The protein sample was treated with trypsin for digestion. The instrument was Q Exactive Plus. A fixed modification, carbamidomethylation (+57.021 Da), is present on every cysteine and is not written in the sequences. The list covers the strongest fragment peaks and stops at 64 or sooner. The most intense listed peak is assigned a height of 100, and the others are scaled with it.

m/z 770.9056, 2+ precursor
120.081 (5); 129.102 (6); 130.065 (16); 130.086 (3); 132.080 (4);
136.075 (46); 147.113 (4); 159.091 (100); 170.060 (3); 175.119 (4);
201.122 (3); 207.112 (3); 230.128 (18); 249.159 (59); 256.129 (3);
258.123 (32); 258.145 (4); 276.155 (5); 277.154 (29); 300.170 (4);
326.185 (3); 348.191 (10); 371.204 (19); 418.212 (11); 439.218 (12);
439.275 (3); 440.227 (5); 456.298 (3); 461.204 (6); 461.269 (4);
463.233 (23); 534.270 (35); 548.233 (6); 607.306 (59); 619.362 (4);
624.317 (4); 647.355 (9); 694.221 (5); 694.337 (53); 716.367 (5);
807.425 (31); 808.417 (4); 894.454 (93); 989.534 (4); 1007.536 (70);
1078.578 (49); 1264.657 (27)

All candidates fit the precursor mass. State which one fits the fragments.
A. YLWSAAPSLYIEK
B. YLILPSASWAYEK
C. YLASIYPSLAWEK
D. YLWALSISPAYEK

Candidate D, YLWALSISPAYEK. How many b and y ions does each candidate match? 6 for A, 5 for B, 6 for C and 14 for D.

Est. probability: 99%
Labelled peaks: 159.09 immonium W; 894.45 y8; 1007.54 y9; 249.16 a2; 607.31 y5; 694.34 y6; 1078.58 y10; 136.08 immonium Y; 534.27 b4; 258.12 internal WA; 807.43 y7; 277.15 b2; 1264.66 y11; 463.23 b3; 371.20 internal LWA; 230.13 internal WA-CO; 439.22 y3; 647.36 b5; 461.20 internal PAYE; 129.10 y1-H2O; 276.16 y2; 716.37 b6-H2O; 619.36 a5; 147.11 y1; 624.32 y11-NH3^2; 258.15 y2-H2O; 300.17 internal LW; 989.53 y9-H2O; 201.12 internal LS; 256.13 internal SPA; 130.09 y1-NH3